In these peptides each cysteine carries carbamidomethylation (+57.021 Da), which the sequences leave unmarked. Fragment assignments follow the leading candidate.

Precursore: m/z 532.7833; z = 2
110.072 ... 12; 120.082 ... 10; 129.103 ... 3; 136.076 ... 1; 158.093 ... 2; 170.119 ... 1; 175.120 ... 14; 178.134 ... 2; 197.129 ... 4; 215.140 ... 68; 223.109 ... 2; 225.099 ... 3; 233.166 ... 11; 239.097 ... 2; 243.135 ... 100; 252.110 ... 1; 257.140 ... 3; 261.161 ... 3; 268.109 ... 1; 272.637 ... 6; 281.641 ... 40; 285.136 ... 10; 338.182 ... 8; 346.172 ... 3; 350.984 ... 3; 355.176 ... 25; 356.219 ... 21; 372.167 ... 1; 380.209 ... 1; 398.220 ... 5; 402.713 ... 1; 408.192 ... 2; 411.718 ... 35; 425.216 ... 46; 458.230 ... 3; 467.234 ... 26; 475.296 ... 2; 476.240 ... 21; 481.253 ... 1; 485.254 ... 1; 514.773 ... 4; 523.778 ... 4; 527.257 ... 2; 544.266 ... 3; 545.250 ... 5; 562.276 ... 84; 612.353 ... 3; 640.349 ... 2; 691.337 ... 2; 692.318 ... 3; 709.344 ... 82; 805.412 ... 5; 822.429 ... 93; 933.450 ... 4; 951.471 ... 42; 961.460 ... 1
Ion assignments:
ion	m/z
y1	175.12
y2	338.18
y3	425.22
y4	562.28
y4(2+)	281.64
y5	709.34
y5(2+)	355.18
y6	822.43
y6(2+)	411.72
y7	951.47
y7(2+)	476.24
b2	243.14
b3	356.22
b5	640.35
y1-17	158.09
y3-17	408.19
y4-18	544.27
y4-17	545.25
y4-18(2+)	272.64
y5-18	691.34
y5-17	692.32
y5-18(2+)	346.17
y6-18(2+)	402.71
y7-18(2+)	467.23
a2	215.14
a5	612.35
p-18(2+)	523.78
HS internal	225.10
LF-28 internal	233.17
FH-28 internal	257.14
LF internal	261.16
FH internal	285.14
FHS internal	372.17
LFH internal	398.22
LFHS internal	485.25
Imm-H	110.07
Imm-F	120.08
Imm-Y	136.08
Call: IELFHSYR
Est. probability: 99%
Calculated mass: 1063.5451 Da | Intensity explained: 95% | Bond coverage: 7 of 7 | From protein: Tyrosine-protein phosphatase non-receptor type 9 (PTPN9, P43378) | Protein positions: 62-69 | Neutral mass: 1063.552 Da

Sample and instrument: The sample is from Homo sapiens. Fragment ions were generated by HCD.